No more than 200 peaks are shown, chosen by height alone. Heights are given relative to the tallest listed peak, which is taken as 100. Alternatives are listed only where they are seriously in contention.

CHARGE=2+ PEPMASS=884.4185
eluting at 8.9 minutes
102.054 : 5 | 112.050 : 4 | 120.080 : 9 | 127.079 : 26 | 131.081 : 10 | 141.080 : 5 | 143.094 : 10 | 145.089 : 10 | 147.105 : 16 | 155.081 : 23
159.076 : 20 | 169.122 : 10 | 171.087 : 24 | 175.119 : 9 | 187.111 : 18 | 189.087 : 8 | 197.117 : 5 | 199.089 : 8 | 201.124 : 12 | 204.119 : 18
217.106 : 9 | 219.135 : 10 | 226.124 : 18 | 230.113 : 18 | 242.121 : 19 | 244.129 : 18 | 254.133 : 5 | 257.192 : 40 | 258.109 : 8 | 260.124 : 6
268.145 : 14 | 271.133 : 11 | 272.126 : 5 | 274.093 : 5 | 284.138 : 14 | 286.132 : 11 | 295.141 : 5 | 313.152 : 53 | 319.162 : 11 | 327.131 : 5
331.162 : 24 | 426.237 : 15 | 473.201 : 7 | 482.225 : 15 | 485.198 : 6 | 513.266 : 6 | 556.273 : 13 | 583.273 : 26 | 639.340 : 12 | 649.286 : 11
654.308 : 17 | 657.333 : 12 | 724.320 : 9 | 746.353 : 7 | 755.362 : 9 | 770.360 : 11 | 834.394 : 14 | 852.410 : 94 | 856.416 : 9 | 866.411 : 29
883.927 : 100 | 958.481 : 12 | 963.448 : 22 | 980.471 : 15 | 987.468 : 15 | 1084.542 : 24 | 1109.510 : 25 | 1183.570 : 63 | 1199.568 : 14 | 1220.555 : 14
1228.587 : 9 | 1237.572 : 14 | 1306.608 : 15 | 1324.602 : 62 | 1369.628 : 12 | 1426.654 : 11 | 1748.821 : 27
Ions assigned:
Imm-E 102.054
a2 131.081
b2 159.076
y2-NH3 187.111
IS internal 201.124
b3 230.113
AAT internal 244.129
QE internal 258.109
b4-H2O 313.152
y3 319.162
b4 331.162
b5-H2O 426.237
SQEQ internal 473.201
y4 482.225
b6-H2O 513.266
y5 583.273
PTATYD internal 649.286
y6 654.308
y7 755.362
y8-H2O 834.394
y8 852.410
y9-NH3 963.448
y9 980.471
y10 1109.510
y11-NH3 1220.555
y11 1237.572
y12 1324.602
Peptide call: SAATISQEQPTATYDGK
Est. probability: 0.90
Calculated monoisotopic mass: 1766.8323 Da; Matched intensity: 42%; Bond coverage: 13 of 16; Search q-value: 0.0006

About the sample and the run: Proteins were cut into peptides with trypsin.